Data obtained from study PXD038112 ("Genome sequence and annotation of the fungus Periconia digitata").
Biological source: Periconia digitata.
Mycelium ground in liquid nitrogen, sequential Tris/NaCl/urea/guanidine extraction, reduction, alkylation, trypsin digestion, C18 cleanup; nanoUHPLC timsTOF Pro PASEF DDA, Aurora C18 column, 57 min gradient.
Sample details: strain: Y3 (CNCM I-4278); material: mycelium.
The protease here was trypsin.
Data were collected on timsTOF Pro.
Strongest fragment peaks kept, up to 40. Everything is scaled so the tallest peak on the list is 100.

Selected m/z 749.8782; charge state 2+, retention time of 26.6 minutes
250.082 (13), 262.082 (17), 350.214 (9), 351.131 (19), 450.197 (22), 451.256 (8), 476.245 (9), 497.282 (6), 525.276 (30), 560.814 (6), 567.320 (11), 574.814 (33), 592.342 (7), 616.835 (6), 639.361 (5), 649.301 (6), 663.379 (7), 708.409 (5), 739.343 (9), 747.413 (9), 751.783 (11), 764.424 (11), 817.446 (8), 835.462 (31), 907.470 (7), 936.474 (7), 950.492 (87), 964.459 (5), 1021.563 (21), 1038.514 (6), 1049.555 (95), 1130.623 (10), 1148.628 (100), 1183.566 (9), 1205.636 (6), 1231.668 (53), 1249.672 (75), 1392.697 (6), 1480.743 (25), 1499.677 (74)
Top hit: VIHEIATADVVTC(+57.02)A 99%
Mods: carbamidomethylation on C13; Elemental formula: C64H107N17O22S; Monoisotopic mass: 1497.7497 Da; From protein: Mannitol-1-phosphate 5-dehydrogenase (PDIGIT_LOCUS10693, A0A9W4XR37); Residues whose order the peaks leave open: V1-H3, E4-I5, C13-A14
Fragment matches: {"y2": 250.082, "int. TC(+57.02)": 262.082, "b3": 350.214, "y3": 351.131, "y4": 450.197, "b10^2+": 525.276, "b11^2+": 574.814, "b5": 592.342, "b6": 663.379, "b7": 764.424, "b8-H2O": 817.446, "b8": 835.462, "b9": 950.492, "a10": 1021.563, "b10": 1049.555, "b11-H2O": 1130.623, "b11": 1148.628, "b12-H2O": 1231.668, "b12": 1249.672}